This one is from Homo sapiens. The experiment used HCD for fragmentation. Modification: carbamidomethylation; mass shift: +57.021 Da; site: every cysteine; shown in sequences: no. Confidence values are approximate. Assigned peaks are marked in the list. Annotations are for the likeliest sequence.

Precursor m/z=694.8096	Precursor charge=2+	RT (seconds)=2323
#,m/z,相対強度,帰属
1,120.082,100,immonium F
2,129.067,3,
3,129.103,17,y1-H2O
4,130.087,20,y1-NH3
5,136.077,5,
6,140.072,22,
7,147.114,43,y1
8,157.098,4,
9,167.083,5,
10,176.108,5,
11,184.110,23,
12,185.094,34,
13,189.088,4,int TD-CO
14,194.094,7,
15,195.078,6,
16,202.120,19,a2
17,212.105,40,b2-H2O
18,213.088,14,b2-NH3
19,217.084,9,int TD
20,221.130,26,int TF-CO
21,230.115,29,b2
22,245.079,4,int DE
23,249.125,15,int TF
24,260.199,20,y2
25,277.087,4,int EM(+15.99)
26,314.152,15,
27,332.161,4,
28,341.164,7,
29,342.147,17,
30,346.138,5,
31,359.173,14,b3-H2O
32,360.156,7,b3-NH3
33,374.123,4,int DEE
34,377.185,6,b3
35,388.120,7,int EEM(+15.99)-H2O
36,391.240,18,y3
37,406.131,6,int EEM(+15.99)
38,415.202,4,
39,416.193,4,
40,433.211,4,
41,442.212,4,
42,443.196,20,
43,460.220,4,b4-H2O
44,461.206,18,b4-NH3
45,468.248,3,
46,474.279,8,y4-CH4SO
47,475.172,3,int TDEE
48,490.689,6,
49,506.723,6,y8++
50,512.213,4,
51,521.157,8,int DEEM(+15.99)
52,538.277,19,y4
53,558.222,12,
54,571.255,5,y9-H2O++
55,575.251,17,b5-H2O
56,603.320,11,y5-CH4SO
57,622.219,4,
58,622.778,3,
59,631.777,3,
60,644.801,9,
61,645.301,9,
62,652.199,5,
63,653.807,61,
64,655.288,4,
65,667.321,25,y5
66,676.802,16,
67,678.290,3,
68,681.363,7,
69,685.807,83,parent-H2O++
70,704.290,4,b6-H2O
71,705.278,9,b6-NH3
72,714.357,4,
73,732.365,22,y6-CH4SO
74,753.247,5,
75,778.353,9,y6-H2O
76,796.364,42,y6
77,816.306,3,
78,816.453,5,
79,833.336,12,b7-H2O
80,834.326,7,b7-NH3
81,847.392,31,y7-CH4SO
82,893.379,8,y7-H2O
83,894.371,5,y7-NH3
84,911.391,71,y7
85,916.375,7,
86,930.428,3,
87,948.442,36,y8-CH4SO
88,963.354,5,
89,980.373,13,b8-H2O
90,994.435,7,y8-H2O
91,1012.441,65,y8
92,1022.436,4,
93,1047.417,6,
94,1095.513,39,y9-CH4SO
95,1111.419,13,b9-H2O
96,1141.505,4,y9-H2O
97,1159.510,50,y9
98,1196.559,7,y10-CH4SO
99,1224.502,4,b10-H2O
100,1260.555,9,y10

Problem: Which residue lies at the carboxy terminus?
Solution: Lysine (K).

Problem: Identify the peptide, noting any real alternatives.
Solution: QTFTDEEM(+15.99)MIK 0.99

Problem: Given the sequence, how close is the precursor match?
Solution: Theoretical m/z 694.8073; mass error +3.4 ppm.